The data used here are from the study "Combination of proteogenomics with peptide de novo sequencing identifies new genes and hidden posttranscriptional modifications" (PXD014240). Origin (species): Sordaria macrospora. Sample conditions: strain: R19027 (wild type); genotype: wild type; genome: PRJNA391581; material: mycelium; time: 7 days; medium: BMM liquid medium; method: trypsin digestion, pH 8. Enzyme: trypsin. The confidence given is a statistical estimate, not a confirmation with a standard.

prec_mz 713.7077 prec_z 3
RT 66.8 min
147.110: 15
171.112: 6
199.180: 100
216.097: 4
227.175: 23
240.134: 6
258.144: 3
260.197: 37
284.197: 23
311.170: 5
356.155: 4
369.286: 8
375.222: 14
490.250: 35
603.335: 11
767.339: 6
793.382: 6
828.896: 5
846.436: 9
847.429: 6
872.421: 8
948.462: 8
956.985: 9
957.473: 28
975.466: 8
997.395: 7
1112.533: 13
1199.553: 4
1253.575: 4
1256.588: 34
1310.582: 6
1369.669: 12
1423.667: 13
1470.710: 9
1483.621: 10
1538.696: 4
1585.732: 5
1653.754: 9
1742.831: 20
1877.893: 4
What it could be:
1. LIGLSANTLGSHEGWIN[Deamidated]DIK (very high, 99%)
Mods: deamidation on N17
Monoisotopic mass: 2138.1008 Da
Error: +0.2 ppm
Explained intensity: 80%
Bonds covered: 15 of 19
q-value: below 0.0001
Taxon: Sordaria macrospora
Precursor neutral mass: 2138.101 Da
Fragment ions:
a2 199.180
y2 260.197
y4 490.250
y11 1256.588
y8-H2O 957.473
b2 227.175
b3 284.197
y16 1742.831
y1 147.110
y3 375.222
y9 1112.533
y12 1369.669
y5 603.335
y13 1470.710
y18^2+ 956.985
y7 846.436
y18-NH3^2+ 948.462
y8 975.466
internal-IG 171.112
internal-GLS-H2O 240.134
y10 1199.553
internal-NT 216.097
internal-GLS 258.144